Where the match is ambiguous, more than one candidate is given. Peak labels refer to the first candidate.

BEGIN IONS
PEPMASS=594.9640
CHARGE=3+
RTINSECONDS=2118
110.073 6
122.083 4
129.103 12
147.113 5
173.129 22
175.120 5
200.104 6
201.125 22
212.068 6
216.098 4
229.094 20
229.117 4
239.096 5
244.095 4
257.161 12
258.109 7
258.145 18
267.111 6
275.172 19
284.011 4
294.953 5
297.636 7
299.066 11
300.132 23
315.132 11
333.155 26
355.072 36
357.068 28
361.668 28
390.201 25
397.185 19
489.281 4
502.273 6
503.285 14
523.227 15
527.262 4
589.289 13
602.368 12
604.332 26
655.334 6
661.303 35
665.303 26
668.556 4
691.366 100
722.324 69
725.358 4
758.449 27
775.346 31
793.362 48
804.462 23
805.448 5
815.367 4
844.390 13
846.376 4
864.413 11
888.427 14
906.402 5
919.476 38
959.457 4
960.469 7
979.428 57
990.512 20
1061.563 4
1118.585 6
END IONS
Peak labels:
ion	m/z
y1 +K	147.113
y2 +Q	275.172
y3 +D	390.201
y4 +L	503.285
y5 +T	604.332
y6 +S	691.366
y8 +DI	919.476
y9 +A	990.512
b2 +HE	267.111
b5 +QGA	523.227
b6++ +A	297.636
b7 +A	665.303
b7++	333.155
b8 +G	722.324
b8++	361.668
b9 +A	793.362
b9++	397.185
b11 +AD	979.428
y1-H2O	129.103
y2-H2O	257.161
y2-NH3	258.145
b9-H2O	775.346
parent-NH3+++	589.289
IS-CO internal	173.129
GAA internal	200.104
IS internal	201.125
DQ-CO internal	216.098
DQ internal	244.095
EQ internal	258.109
EQG internal	315.132
immonium H	110.073
Proposed peptide: HEQGAAAGAADISTLDQK (confident)
Mods: none | Error: +8.8 ppm | Matched intensity: 67% | From protein: HAUS augmin-like complex subunit 7 (HAUS7, Q99871) | Organism: Homo sapiens | Precursor neutral mass: 1781.870 Da

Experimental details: The sample was obtained from Homo sapiens. Fragmentation was carried out by HCD.